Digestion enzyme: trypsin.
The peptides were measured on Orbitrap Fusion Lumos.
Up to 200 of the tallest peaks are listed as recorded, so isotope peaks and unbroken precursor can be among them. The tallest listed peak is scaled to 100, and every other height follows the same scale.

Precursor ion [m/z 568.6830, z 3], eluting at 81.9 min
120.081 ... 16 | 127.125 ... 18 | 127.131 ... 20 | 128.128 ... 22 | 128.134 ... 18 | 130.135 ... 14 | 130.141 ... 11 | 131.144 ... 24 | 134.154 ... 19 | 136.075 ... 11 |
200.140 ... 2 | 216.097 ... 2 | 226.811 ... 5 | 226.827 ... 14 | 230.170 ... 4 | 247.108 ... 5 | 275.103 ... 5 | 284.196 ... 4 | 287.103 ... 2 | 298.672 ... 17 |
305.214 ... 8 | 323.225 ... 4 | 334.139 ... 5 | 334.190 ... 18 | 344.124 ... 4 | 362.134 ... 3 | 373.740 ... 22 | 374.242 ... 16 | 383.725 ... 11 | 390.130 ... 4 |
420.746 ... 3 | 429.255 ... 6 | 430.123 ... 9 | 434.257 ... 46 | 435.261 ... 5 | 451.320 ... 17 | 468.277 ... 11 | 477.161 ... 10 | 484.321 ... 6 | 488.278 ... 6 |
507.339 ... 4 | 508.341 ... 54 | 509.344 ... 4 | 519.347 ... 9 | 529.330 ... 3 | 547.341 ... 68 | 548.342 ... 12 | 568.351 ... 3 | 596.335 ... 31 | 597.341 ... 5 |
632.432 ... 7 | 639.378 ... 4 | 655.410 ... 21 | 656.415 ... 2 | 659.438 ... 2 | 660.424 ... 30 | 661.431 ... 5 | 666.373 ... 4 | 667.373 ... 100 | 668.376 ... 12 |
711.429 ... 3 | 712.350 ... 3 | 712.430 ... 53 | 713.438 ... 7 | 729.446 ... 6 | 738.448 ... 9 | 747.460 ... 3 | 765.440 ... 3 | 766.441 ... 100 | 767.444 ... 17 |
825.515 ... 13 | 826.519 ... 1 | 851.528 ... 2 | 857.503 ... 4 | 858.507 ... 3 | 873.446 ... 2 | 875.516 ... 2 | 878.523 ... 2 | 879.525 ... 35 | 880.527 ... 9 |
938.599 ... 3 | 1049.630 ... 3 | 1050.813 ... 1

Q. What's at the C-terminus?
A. The residue is lysine (K).

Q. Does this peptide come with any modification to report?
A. Yes. Modification(s): a TMTpro tag on the N-terminus and a TMTpro tag on K10.

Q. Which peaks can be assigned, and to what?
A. 120.08 is imm. F | 127.13 is reporter ion | 127.13 is reporter ion | 128.13 is reporter ion | 128.13 is reporter ion | 130.14 is reporter ion | 130.14 is reporter ion | 131.14 is reporter ion | 134.15 is reporter ion | 136.08 is imm. Y | 284.20 is int AVI | 305.21 is whole tag | 451.32 is y1 | 468.28 is b1 | 508.34 is y2 | 509.34 is y2 13C | 596.34 is b2 | 597.34 is b2 13C | 639.38 is a3 | 655.41 is y3 | 656.42 is y3 13C | 667.37 is b3 | 668.38 is b3 13C | 712.43 is y4 | 713.44 is y4 13C | 738.45 is a4 | 766.44 is b4 | 767.44 is b4 13C | 825.52 is y5 | 826.52 is y5 13C | 851.53 is a5 | 879.53 is b5 | 880.53 is b5 13C | 938.60 is y6 | 1049.63 is b7

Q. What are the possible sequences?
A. [TMTpro]-YQAVIIGFGK[TMTpro]
Reliability: 99%

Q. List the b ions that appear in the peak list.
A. b1, b2, b3, b4, b5 and b7.

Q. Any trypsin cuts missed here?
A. No, none.

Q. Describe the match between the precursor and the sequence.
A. The calculated value is m/z 568.6829, and the resulting error is +0.3 ppm.